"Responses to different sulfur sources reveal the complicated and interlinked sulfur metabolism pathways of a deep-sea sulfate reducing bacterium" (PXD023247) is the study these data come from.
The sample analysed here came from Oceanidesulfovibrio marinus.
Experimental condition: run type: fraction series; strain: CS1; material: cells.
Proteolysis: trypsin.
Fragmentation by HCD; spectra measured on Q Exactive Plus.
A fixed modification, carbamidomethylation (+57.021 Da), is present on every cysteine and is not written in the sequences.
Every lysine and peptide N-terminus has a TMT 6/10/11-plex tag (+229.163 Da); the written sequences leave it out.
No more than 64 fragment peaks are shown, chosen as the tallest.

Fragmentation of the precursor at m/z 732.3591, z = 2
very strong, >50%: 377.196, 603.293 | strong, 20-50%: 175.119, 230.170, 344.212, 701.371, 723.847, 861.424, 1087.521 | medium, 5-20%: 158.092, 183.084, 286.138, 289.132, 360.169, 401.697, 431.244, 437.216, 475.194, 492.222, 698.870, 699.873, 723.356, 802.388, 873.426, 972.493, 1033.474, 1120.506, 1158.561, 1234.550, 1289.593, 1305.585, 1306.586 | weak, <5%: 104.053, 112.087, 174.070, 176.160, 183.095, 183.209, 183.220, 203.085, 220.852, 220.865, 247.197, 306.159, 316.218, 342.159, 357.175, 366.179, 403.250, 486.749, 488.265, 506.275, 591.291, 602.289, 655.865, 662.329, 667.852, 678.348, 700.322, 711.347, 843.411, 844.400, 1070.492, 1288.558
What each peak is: 377.196 -> y3, 603.293 -> b4, 175.119 -> y1, 1087.521 -> b9, 861.424 -> y8, 723.847 -> prec-NH3++, 230.170 -> intact tag, 344.212 -> b1, 873.426 -> b7, 723.356 -> prec-H2O++, 802.388 -> b6, 289.132 -> y2-NH3, 1120.506 -> y11, 431.244 -> b2, 972.493 -> b8, 1033.474 -> y10, 1158.561 -> b10, 158.092 -> y1-NH3, 1289.593 -> b11, 492.222 -> y4, 360.169 -> y3-NH3, 286.138 -> internal-AVD, 475.194 -> y4-NH3, 844.400 -> y8-NH3, 316.218 -> a1, 662.329 -> y6, 403.250 -> a2, 488.265 -> b3, 306.159 -> y2, 104.053 -> imm. M, 843.411 -> y8-H2O, 591.291 -> y5, 112.087 -> imm. R-NH3, 1070.492 -> b9-NH3, 357.175 -> internal-AAVD, 203.085 -> internal-AM
Possible sequences:
1) NSGDQAAVDAMR [secure, 99%]
Theoretical neutral mass: 1462.7037 Da | Backbone bonds with an ion: 10 of 11 | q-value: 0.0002 | Organism: Oceanidesulfovibrio marinus | Order not shown by the fragments: Q5-A6